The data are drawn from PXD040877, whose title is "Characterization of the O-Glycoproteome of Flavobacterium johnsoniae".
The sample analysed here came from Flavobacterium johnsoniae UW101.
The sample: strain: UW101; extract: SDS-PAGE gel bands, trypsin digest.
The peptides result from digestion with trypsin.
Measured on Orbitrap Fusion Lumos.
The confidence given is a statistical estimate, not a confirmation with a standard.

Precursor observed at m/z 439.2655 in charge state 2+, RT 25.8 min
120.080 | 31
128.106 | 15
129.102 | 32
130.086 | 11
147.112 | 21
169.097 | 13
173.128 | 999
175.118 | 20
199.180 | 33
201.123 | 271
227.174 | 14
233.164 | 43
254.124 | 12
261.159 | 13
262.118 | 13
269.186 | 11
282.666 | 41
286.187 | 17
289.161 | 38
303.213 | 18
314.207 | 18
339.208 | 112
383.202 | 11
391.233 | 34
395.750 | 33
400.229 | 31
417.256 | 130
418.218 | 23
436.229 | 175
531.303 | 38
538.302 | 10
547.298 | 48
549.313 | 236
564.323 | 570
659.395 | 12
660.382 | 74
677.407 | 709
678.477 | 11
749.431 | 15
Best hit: SLLFNRK
Reliability: 99%
Modifications: none | Chemical formula: C40H68N12O10 | Theoretical neutral mass: 876.5181 Da | Precursor mass error: -1.9 ppm | Bond coverage: 6 of 6 | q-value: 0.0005 | From protein: Hypothetical lipoprotein (Fjoh_0711, A5FM19) | Position in protein: 146-152 | Taxon: Flavobacterium johnsoniae | Neutral mass: 876.516 Da | Order taken from the database: none
Fragment matches:
120.080 | 31 "imm F"
128.106 | 15 "unassigned"
129.102 | 32 "y1-H2O"
130.086 | 11 "y1-NH3"
147.112 | 21 "y1"
169.097 | 13 "unassigned"
173.128 | 999 "a2"
175.118 | 20 "unassigned"
199.180 | 33 "internal LL-CO"
201.123 | 271 "b2"
227.174 | 14 "internal LL"
233.164 | 43 "internal LF-CO"
254.124 | 12 "unassigned"
261.159 | 13 "internal LF"
262.118 | 13 "internal FN"
269.186 | 11 "unassigned"
282.666 | 41 "y4^2"
286.187 | 17 "y2-NH3"
289.161 | 38 "unassigned"
303.213 | 18 "y2"
314.207 | 18 "b3"
339.208 | 112 "y5^2"
383.202 | 11 "unassigned"
391.233 | 34 "unassigned"
395.750 | 33 "y6^2"
400.229 | 31 "y3-NH3"
417.256 | 130 "y3"
418.218 | 23 "internal FNR"
436.229 | 175 "unassigned"
531.303 | 38 "internal LFNR"
538.302 | 10 "unassigned"
547.298 | 48 "y4-NH3"
549.313 | 236 "unassigned"
564.323 | 570 "y4"
659.395 | 12 "unassigned"
660.382 | 74 "y5-NH3"
677.407 | 709 "y5"
678.477 | 11 "unassigned"
749.431 | 15 "unassigned"